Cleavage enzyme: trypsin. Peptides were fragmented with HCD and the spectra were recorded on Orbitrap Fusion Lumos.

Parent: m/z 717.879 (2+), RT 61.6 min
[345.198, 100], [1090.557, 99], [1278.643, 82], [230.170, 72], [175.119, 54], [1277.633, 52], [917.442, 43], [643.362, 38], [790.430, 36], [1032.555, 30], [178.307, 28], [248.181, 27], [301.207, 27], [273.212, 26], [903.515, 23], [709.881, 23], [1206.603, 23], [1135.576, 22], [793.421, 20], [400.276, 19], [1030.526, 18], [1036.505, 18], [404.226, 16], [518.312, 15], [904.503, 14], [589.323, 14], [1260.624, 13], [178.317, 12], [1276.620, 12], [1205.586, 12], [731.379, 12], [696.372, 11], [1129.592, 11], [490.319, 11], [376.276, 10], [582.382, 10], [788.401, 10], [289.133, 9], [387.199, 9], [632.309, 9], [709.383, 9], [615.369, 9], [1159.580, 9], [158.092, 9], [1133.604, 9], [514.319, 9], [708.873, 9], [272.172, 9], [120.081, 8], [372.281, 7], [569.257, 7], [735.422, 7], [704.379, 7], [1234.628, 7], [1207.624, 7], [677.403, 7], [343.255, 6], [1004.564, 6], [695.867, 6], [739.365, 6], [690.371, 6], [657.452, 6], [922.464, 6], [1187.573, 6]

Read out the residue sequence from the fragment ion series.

The precursor m/z of 717.879 at charge 2+ translates to a neutral mass of 1433.743 Da.

Start at 19.018 (water plus a proton) and follow the y series from the C-terminus:
y1 175.119: +156.101 = R
y? 518.312: +343.193 = a gap that this step does not resolve
y? 704.379: +186.067 = a gap, perhaps W, or A + D, or E + G
y? 1090.557: +386.178 = a gap that this step does not resolve
How far from the last y ion to MH+? 344.19 = perhaps D, after taking off the terminal +229.16

Start at 1.007 (a proton) and follow the b series from the N-terminus:
b1 345.198: +344.191 = perhaps D, after taking off the terminal +229.16
b? 632.309: +287.111 = a gap, perhaps T + W
b? 731.379: +99.070 = V
b? 788.401: +57.022 = G
b? 917.442: +129.041 = E
b? 1030.526: +113.084 = L/I
b? 1129.592: +99.066 = V
b? 1260.624: +131.032 = M
From: last b ion; to: whole peptide (MH+ - H2O); difference: 156.12 = R

Sequence with mass gaps: [gap 344.191][gap 287.111]VGELVMR. I and L are not distinguished.

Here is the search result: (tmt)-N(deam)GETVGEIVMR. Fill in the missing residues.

The gap of 344.191 is (tmt)-N(deam), calculated 344.190.
The gap of 287.111 is GET, calculated 287.112.
Whole peptide: calculated 1433.739 Da, measured 1433.743.

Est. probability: 0.99
Ion assignments:
158.092,y1-NH3
175.119,y1
230.170,tag ion
289.133,y2-NH3
345.198,b1
518.312,y4
632.309,b4
704.379,y6
708.873,p-H2O++
731.379,b5
788.401,b6
917.442,b7
1030.526,b8
1090.557,y10
1129.592,b9
1260.624,b10